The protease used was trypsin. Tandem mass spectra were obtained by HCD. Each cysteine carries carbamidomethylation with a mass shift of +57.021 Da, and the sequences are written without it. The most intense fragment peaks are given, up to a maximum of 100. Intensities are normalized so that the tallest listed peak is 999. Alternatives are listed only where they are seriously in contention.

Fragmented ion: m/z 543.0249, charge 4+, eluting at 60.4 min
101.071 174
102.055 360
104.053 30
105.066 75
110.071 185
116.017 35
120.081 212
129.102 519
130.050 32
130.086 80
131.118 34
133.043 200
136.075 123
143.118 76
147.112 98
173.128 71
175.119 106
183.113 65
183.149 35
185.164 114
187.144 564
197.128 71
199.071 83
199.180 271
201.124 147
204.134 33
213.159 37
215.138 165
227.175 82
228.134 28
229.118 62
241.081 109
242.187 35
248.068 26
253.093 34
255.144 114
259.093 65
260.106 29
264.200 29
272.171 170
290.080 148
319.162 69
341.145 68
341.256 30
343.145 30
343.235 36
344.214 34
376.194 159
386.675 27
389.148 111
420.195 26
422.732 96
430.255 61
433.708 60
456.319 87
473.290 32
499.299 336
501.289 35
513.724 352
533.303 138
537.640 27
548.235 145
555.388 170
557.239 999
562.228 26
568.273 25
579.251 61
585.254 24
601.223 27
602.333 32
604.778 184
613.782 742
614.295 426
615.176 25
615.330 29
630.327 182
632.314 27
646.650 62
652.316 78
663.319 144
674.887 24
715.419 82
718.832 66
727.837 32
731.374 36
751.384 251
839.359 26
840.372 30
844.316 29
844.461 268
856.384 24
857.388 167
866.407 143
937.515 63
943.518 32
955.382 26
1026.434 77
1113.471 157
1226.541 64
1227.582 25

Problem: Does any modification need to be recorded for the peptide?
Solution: Yes, the peptide carries deamidation on N14.

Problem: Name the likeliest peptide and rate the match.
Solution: TLKIVCEVLSCDHN(+0.98)GGLPR [almost certain]

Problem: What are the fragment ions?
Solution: 102.06 is immonium E; 110.07 is immonium H; 133.04 is immonium C(cam); 173.13 is internal LS-28; 175.12 is y1; 183.11 is internal LS-18; 185.16 is internal IV-28; 187.14 is a2; 197.13 is b2-18; 201.12 is internal LS; 213.16 is internal IV; 215.14 is b2; 228.13 is internal GGL; 229.12 is internal EV; 242.19 is internal LK; 248.07 is internal SC; 253.09 is internal DH; 255.14 is y2-17; 260.11 is internal VC; 272.17 is y2; 290.08 is internal CE; 341.26 is internal KIV; 343.24 is b3; 376.19 is y7(2+); 389.15 is internal VCE; 422.73 is b7(2+); 433.71 is y8(2+); 456.32 is b4; 499.30 is y5; 513.72 is y9(2+); 548.24 is y10-18(2+); 555.39 is b5; 557.24 is y10(2+); 604.78 is y11-18(2+); 613.78 is y11(2+); 652.32 is y17(3+); 663.32 is y12(2+); 715.42 is b6; 718.83 is y13-18(2+); 727.84 is y13(2+); 751.38 is y7; 844.46 is b7; 857.39 is y15(2+); 866.41 is y8; 943.52 is b8; 1026.43 is y9; 1113.47 is y10; 1226.54 is y11

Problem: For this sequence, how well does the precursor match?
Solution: Computed m/z 543.0252, giving -0.6 ppm error.

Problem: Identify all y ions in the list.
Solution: y1, y2, y5, y7, y8, y9, y10, y11, y12, y13, y15 and y17.

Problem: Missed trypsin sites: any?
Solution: After K3; 1 in total.